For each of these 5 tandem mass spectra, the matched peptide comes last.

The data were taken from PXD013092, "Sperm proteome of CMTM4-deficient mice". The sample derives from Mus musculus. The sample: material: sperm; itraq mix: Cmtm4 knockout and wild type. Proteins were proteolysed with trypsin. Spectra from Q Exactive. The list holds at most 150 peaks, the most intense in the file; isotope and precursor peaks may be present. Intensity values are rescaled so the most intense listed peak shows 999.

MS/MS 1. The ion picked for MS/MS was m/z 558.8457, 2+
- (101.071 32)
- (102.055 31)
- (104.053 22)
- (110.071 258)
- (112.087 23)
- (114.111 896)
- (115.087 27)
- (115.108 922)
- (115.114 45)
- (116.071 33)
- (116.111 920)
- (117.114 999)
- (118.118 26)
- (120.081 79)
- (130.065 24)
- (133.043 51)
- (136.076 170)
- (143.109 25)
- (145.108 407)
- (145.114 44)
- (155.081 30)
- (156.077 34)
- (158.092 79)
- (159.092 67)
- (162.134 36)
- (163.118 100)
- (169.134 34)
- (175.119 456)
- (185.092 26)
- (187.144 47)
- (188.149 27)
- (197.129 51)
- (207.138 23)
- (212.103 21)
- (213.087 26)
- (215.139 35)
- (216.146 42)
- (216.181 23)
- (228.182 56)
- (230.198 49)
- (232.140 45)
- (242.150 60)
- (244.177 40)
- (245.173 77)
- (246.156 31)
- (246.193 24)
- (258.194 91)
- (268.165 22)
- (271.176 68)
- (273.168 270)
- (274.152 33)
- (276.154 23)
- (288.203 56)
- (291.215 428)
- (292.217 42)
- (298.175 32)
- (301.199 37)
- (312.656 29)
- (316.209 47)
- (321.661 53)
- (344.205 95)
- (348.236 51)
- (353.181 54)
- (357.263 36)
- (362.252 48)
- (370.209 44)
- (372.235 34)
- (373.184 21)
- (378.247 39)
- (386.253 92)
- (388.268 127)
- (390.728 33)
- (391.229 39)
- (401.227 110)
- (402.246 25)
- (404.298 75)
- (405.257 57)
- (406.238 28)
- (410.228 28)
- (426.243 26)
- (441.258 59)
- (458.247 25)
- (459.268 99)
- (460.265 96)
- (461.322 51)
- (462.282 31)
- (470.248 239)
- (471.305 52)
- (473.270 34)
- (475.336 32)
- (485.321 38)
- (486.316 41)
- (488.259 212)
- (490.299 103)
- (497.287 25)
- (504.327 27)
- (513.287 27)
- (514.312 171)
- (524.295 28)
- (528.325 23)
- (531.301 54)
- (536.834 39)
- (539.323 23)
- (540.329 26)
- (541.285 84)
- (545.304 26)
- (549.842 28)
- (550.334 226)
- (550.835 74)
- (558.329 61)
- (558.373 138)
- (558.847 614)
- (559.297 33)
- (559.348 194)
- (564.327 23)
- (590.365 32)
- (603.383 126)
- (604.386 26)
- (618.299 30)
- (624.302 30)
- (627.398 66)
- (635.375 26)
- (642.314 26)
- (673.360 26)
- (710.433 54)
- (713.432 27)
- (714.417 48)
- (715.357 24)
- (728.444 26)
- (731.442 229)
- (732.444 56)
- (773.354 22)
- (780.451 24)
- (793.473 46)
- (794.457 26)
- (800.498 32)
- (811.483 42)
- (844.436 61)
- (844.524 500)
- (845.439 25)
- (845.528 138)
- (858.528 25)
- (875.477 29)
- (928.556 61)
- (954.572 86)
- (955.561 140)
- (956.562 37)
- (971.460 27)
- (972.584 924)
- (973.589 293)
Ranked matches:
1. [iTRAQ4plex]-QLQLTTIR (98%)
Chemical formula: C46[13C]3H89N14[15N]O14
Monoisotopic mass: 1115.6784 Da
Explained intensity: 54%
Precursor neutral mass: 1115.677 Da
Order not fixed by the main ion series: none
Fragment assignments:
* 175.119 = y1
* 288.203 = y2
* 490.299 = y4
* 603.383 = y5
* 731.442 = y6
* 844.524 = y7
* 273.168 = b1
* 386.253 = b2
* 514.312 = b3
* 627.398 = b4
* 728.444 = b5
* 158.092 = y1-NH3
* 271.176 = y2-NH3
* 473.270 = y4-NH3
* 713.432 = y6-H2O
* 714.417 = y6-NH3
* 497.287 = b3-NH3
* 710.433 = b5-H2O
* 811.483 = b6-H2O
* 245.173 = a1
* 486.316 = a3
* 549.842 = precursor-H2O 2+
* 550.334 = precursor-NH3 2+
* 558.847 = precursor 2+
* 101.071 = imm Q
* 112.087 = imm R-NH3
* 145.108 = tag ion
* 114.111 = reporter
* 115.108 = reporter
* 115.114 = reporter
* 116.111 = reporter
* 117.114 = reporter
* 118.118 = reporter isotope
* 550.835 = precursor-NH3 2+ isotope
* 559.348 = precursor 2+ isotope
* 604.386 = y5 isotope
* 732.444 = y6 isotope
* 845.528 = y7 isotope

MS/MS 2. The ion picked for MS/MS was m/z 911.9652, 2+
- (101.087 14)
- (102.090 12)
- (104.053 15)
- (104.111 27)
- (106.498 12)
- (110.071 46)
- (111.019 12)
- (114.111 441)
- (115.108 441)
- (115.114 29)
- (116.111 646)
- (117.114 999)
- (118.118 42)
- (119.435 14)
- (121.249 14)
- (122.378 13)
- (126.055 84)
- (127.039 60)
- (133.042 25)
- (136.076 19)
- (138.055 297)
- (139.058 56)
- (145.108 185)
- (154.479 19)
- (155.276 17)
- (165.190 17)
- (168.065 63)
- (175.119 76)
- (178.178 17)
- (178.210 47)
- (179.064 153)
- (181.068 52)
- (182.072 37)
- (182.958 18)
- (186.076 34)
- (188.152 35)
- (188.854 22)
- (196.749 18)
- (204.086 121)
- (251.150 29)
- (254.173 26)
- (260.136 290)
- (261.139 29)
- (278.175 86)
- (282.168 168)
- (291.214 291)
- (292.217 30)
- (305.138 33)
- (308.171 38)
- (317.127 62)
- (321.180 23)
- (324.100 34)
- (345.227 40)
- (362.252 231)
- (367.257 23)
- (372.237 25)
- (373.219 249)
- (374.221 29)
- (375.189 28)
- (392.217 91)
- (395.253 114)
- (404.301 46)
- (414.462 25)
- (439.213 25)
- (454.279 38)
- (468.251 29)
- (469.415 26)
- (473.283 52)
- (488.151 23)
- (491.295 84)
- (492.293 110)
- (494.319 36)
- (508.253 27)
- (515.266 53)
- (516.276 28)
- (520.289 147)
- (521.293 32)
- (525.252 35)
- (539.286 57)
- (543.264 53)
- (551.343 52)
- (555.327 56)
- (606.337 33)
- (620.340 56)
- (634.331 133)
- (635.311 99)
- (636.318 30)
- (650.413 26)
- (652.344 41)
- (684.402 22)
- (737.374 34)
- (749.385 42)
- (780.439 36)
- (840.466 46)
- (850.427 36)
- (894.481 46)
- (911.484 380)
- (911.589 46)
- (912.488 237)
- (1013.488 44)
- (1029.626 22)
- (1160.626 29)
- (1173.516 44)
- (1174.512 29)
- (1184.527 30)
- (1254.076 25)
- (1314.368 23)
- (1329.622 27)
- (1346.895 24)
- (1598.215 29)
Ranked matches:
1. [iTRAQ4plex]-HLVGVC[Carbamidomethyl]YTEEEAK[iTRAQ4plex] (99%)
Chemical formula: C74[13C]6H127N19[15N]2O25S
Monoisotopic mass: 1821.9175 Da
Explained intensity: 49%
Precursor neutral mass: 1821.916 Da
Order not fixed by the main ion series: none
Fragment assignments:
* 291.214 = y1
* 362.252 = y2
* 491.295 = y3
* 620.340 = y4
* 749.385 = y5
* 850.427 = y6
* 1013.488 = y7
* 1173.516 = y8
* 1329.622 = y10
* 282.168 = b1
* 395.253 = b2
* 494.319 = b3
* 551.343 = b4
* 650.413 = b5
* 345.227 = y2-NH3
* 473.283 = y3-H2O
* 254.173 = a1
* 367.257 = a2
* 317.127 = int GVC[Carbamidomethyl]
* 110.071 = imm H
* 133.042 = imm C(cam)
* 136.076 = imm Y
* 145.108 = tag ion
* 114.111 = reporter
* 115.108 = reporter
* 115.114 = reporter
* 116.111 = reporter
* 117.114 = reporter
* 118.118 = reporter isotope
* 292.217 = y1 isotope
* 1174.512 = y8 isotope

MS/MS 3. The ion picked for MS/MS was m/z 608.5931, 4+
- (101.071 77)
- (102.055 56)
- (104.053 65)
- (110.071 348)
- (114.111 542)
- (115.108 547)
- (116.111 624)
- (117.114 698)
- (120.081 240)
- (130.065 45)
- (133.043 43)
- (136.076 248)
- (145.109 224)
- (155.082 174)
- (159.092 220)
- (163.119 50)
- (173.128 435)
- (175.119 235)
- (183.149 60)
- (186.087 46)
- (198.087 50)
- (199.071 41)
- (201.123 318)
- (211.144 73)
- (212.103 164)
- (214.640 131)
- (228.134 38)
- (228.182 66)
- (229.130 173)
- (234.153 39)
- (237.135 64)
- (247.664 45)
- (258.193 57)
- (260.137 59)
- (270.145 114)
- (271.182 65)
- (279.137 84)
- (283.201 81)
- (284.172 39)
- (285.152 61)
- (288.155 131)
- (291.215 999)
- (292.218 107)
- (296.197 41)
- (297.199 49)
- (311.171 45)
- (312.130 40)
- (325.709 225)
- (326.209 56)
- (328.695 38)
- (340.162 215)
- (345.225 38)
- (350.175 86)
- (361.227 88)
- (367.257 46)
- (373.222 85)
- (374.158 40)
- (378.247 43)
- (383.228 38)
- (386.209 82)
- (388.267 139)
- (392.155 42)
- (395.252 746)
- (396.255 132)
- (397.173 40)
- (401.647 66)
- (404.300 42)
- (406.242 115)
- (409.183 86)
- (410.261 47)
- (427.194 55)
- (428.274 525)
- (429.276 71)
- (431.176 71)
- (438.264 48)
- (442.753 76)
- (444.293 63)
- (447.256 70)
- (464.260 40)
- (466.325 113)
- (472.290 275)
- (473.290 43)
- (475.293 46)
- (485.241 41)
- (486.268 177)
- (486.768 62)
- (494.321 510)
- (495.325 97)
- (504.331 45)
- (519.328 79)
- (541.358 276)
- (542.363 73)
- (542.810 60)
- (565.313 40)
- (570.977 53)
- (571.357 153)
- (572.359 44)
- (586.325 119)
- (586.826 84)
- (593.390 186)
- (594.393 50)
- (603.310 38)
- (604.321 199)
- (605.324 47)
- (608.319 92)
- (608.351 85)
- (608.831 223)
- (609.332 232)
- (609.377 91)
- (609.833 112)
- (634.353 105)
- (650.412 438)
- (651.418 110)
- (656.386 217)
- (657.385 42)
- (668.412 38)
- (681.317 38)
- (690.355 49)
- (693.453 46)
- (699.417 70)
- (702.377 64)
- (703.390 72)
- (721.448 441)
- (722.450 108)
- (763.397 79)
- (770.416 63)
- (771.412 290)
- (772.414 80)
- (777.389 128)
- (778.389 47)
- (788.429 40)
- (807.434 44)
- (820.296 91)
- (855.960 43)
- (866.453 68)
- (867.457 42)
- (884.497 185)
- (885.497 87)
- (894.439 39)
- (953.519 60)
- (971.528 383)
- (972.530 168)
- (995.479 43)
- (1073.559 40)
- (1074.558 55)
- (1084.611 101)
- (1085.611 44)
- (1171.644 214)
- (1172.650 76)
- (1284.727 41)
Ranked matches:
1. [iTRAQ4plex]-LHVVGAPGGQSLSLSLDDLHK[iTRAQ4plex] (99%)
Chemical formula: C102[13C]6H179N29[15N]2O32
Monoisotopic mass: 2430.3474 Da
Explained intensity: 70%
Precursor neutral mass: 2430.343 Da
Order not fixed by the main ion series: G9-S11
Fragment assignments:
* 291.215 = y1
* 428.274 = y2
* 214.640 = y2 2+
* 541.358 = y3
* 271.182 = y3 2+
* 656.386 = y4
* 328.695 = y4 2+
* 771.412 = y5
* 386.209 = y5 2+
* 884.497 = y6
* 442.753 = y6 2+
* 971.528 = y7
* 486.268 = y7 2+
* 1084.611 = y8
* 542.810 = y8 2+
* 1171.644 = y9
* 586.325 = y9 2+
* 1284.727 = y10
* 807.434 = y14 2+
* 855.960 = y15 2+
* 570.977 = y15 3+
* 258.193 = b1
* 395.252 = b2
* 494.321 = b3
* 247.664 = b3 2+
* 593.390 = b4
* 297.199 = b4 2+
* 650.412 = b5
* 325.709 = b5 2+
* 721.448 = b6
* 361.227 = b6 2+
* 438.264 = b8 2+
* 410.261 = y2-H2O
* 953.519 = y7-H2O
* 634.353 = y10-NH3 2+
* 770.416 = y13-NH3 2+
* 565.313 = b11-H2O 2+
* 367.257 = a2
* 466.325 = a3
* 693.453 = a6
* 155.082 = int PG
* 173.128 = int SL-CO
* 186.087 = int GQ
* 201.123 = int SL
* 212.103 = int PGG
* 228.134 = int VGA
* 237.135 = int HV
* 270.145 = int SLS-H2O
* 288.155 = int SLS
* 340.162 = int PGGQ
* 427.194 = int PGGQS
* 431.176 = int SLDD
* 101.071 = imm Q
* 110.071 = imm H
* 145.109 = tag ion
* 114.111 = reporter
* 115.108 = reporter
* 116.111 = reporter
* 117.114 = reporter
* 292.218 = y1 isotope
* 326.209 = b5 2+ isotope
* 396.255 = b2 isotope
* 429.276 = y2 isotope
* 486.768 = y7 2+ isotope
* 495.325 = b3 isotope
* 542.363 = y3 isotope
* 586.826 = y9 2+ isotope
* 594.393 = b4 isotope
* 651.418 = b5 isotope
* 657.385 = y4 isotope
* 722.450 = b6 isotope
* 772.414 = y5 isotope
* 885.497 = y6 isotope
* 972.530 = y7 isotope
* 1085.611 = y8 isotope
* 1172.650 = y9 isotope

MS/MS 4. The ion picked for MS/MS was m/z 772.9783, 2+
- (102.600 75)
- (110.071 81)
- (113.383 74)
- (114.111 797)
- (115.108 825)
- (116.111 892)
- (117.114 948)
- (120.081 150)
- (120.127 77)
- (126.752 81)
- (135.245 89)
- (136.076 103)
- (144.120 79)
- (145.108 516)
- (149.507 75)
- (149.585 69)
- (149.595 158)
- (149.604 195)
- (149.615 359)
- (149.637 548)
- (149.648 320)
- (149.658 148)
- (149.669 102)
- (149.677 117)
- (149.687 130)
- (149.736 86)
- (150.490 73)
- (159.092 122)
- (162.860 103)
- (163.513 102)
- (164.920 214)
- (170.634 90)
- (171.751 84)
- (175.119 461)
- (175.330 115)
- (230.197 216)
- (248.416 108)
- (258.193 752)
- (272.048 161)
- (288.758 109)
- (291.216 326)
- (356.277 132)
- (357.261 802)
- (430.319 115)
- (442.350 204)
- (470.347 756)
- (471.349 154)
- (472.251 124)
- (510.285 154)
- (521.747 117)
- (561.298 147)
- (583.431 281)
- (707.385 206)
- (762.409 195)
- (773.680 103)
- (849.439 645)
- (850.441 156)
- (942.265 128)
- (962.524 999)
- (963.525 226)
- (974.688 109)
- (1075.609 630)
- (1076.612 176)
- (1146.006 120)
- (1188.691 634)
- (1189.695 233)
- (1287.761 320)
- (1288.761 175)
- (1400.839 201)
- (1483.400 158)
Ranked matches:
1. [iTRAQ4plex]-LVLLLSSSVNSLR (99%)
Chemical formula: C66[13C]3H125N18[15N]O20
Monoisotopic mass: 1543.9419 Da
Explained intensity: 65%
Precursor neutral mass: 1543.942 Da
Order not fixed by the main ion series: S7-L12
Fragment assignments:
* 175.119 = y1
* 762.409 = y7
* 849.439 = y8
* 962.524 = y9
* 1075.609 = y10
* 1188.691 = y11
* 1287.761 = y12
* 258.193 = b1
* 357.261 = b2
* 470.347 = b3
* 583.431 = b4
* 472.251 = y4-NH3
* 230.197 = a1
* 442.350 = a3
* 145.108 = tag ion
* 114.111 = reporter
* 115.108 = reporter
* 116.111 = reporter
* 117.114 = reporter
* 471.349 = b3 isotope
* 850.441 = y8 isotope
* 963.525 = y9 isotope
* 1076.612 = y10 isotope
* 1189.695 = y11 isotope
* 1288.761 = y12 isotope

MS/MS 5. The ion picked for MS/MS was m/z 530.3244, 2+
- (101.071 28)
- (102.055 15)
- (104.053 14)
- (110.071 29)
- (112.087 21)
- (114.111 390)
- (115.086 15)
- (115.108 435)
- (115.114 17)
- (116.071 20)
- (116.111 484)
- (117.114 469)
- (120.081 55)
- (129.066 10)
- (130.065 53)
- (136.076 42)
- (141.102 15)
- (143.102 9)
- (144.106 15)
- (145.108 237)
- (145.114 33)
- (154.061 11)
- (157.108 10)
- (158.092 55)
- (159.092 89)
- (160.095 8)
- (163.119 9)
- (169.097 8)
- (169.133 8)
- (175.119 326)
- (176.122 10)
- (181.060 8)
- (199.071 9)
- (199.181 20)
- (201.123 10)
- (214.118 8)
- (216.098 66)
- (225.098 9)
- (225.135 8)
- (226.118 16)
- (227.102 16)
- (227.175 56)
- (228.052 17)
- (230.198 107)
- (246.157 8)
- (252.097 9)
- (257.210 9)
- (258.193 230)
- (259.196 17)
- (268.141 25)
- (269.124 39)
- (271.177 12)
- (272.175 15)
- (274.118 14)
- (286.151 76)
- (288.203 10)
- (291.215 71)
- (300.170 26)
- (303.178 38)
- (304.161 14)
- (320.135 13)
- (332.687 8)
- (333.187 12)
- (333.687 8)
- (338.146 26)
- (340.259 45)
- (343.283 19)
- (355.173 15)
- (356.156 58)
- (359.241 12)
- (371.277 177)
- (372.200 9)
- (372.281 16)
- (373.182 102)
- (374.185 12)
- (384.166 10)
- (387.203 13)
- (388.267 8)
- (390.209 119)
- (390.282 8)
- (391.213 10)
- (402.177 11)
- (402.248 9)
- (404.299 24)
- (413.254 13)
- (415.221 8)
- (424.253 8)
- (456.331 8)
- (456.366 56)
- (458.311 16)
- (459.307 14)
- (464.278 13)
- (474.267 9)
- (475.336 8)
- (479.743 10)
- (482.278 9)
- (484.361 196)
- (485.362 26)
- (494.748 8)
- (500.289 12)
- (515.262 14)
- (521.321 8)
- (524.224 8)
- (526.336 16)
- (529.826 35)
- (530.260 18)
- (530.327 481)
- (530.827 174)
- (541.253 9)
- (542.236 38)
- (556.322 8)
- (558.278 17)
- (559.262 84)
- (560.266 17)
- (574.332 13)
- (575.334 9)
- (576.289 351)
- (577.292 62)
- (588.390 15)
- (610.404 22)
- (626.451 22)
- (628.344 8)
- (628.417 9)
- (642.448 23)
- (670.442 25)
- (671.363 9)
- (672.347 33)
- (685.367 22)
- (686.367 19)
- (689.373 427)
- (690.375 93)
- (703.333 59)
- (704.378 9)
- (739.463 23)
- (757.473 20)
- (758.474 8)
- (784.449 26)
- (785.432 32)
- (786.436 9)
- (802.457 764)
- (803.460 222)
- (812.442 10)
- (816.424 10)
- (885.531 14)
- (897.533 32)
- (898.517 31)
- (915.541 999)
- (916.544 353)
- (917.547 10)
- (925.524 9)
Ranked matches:
1. [iTRAQ4plex]-LLLWSQR (99%)
Chemical formula: C47[13C]3H82N13[15N]O11
Monoisotopic mass: 1058.6358 Da
Explained intensity: 71%
Precursor neutral mass: 1058.634 Da
Order not fixed by the main ion series: none
Fragment assignments:
* 175.119 = y1
* 303.178 = y2
* 390.209 = y3
* 576.289 = y4
* 689.373 = y5
* 802.457 = y6
* 258.193 = b1
* 371.277 = b2
* 484.361 = b3
* 670.442 = b4
* 757.473 = b5
* 885.531 = b6
* 157.108 = y1-H2O
* 158.092 = y1-NH3
* 286.151 = y2-NH3
* 372.200 = y3-H2O
* 373.182 = y3-NH3
* 558.278 = y4-H2O
* 559.262 = y4-NH3
* 671.363 = y5-H2O
* 672.347 = y5-NH3
* 784.449 = y6-H2O
* 785.432 = y6-NH3
* 739.463 = b5-H2O
* 230.198 = a1
* 343.283 = a2
* 456.366 = a3
* 642.448 = a4
* 521.321 = precursor-H2O 2+
* 530.327 = precursor 2+
* 199.181 = int LL-CO
* 216.098 = int SQ
* 227.175 = int LL
* 272.175 = int LW-CO
* 274.118 = int WS
* 300.170 = int LW
* 384.166 = int WSQ-H2O
* 387.203 = int LWS
* 402.177 = int WSQ
* 413.254 = int LLW
* 500.289 = int LLWS
* 515.262 = int LWSQ
* 101.071 = imm Q
* 112.087 = imm R-NH3
* 159.092 = imm W
* 145.108 = tag ion
* 114.111 = reporter
* 115.108 = reporter
* 115.114 = reporter
* 116.111 = reporter
* 117.114 = reporter
* 160.095 = imm W isotope
* 176.122 = y1 isotope
* 259.196 = b1 isotope
* 372.281 = b2 isotope
* 374.185 = y3-NH3 isotope
* 391.213 = y3 isotope
* 485.362 = b3 isotope
* 530.827 = precursor 2+ isotope
* 560.266 = y4-NH3 isotope
* 577.292 = y4 isotope
* 690.375 = y5 isotope
* 758.474 = b5 isotope
* 786.436 = y6-NH3 isotope
* 803.460 = y6 isotope